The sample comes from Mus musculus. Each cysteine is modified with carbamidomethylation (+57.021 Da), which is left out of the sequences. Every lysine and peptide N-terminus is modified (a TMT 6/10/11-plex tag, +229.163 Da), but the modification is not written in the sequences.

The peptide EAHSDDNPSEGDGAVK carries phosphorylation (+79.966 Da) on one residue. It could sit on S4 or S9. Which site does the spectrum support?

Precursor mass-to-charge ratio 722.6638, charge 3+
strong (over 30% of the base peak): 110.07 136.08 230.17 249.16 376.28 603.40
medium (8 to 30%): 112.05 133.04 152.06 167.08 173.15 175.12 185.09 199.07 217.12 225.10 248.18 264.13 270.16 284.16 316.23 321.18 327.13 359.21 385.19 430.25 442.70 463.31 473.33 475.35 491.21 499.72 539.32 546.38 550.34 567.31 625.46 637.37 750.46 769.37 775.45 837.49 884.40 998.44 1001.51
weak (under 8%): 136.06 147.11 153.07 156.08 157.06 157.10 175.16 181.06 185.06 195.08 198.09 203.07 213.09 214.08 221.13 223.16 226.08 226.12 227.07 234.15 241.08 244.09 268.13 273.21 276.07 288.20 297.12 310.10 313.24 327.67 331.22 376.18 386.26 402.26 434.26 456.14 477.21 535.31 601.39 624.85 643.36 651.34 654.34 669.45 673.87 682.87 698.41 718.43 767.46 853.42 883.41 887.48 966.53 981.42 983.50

The position is S9, as in EAHSDDNPS[+79.9663]EGDGAVK. For b6 2+ at 442.70, b6 at 884.40 and b7 at 998.44, S9 gives a match and placement on S4 gives none.

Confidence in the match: almost certain, 99%
Ion assignments:
immonium H: 110.07
intact tag: 230.17
int DGA: 244.09
b3 2+: 284.16
int DNP: 327.13
b4 2+: 327.67
a1: 331.22
b1: 359.21
b5-H2O 2+: 376.18
y1: 376.28
b5 2+: 385.19
a2: 402.26
b2: 430.25
b6 2+: 442.70
y2: 475.35
b7-NH3 2+: 491.21
b7 2+: 499.72
a3: 539.32
y3: 546.38
b3: 567.31
y4: 603.40
b4: 654.34
y5: 718.43
b5: 769.37
y6: 775.45
b6: 884.40
y7-NH3: 887.48
b7-NH3: 981.42
b7: 998.44